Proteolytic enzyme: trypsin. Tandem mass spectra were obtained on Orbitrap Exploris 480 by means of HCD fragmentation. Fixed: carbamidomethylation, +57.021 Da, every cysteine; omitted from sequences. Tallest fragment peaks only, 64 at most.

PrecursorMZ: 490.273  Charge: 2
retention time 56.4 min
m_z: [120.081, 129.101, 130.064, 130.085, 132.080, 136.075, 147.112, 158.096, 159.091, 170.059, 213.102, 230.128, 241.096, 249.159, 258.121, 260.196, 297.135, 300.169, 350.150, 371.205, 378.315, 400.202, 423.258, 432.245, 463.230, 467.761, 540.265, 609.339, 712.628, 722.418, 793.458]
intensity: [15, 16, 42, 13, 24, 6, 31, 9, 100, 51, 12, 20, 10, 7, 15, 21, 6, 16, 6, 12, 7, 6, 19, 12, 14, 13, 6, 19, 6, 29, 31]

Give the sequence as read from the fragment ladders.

The precursor sits at m/z 490.273 with charge 2+, so the neutral mass is 978.531 Da.

y ions read from the C-terminal end; the starting point is water plus a proton (19.018):
y1 147.112: +128.094 = K
y2 260.196: +113.084 = L/I
y3 423.258: +163.062 = Y
y4 609.339: +186.081 = W
y5 722.418: +113.079 = L/I
y6 793.458: +71.040 = A
Delta mass, final y ion to intact peptide (MH+): 186.08 = W

b ions: N-terminus first, starting mass one proton (1.007):
b2 258.121: +257.114 = perhaps A + W, or E + Q (order unknown)
b3 371.205: +113.084 = L/I

It matches WALWYLK, which is 978.533 Da by calculation. Note that the steps do not separate L from I.

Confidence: confident, 99%
Matched peaks: y1-H2O+ (129.10) | y1-NH3+ (130.09) | Y immonium (136.08) | y1+ (147.11) | W immonium (159.09) | a2+ (230.13) | b2+ (258.12) | y2+ (260.20) | internal LW (300.17) | internal WY (350.15) | b3+ (371.21) | y3+ (423.26) | internal LWY (463.23) | y4+ (609.34) | y5+ (722.42) | y6+ (793.46)